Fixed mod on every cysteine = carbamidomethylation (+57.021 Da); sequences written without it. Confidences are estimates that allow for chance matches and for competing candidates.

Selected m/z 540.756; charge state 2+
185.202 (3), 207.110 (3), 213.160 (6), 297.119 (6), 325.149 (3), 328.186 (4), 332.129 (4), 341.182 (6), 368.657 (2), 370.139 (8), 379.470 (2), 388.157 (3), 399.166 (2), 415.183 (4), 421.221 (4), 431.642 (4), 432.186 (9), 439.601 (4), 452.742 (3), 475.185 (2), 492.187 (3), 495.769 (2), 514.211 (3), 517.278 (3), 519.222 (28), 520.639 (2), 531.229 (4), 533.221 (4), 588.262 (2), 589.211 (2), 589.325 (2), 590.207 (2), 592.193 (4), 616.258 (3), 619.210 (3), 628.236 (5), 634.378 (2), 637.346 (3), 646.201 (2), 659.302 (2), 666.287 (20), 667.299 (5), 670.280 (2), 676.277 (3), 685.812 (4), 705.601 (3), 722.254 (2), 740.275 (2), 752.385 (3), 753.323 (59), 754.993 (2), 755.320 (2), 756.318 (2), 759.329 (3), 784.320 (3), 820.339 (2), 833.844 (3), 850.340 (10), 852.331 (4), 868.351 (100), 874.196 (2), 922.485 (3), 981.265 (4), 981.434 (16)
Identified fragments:
y4 432.186
y5 +S 519.222
y6 +F 666.287
y7 +S 753.323
y8 +D 868.351
y9 +L 981.434
b2 +VL 213.160
b3 +D 328.186
y8-H2O 850.340
Proposed peptide: VLDSFSN[Ammonia-loss]GMK (medium, 70%)

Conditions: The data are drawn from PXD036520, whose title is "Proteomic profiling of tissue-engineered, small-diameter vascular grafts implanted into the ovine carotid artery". The sample is from Ovis aries. Digestion of the proteins employed trypsin. What were the spectra measured on? timsTOF Pro.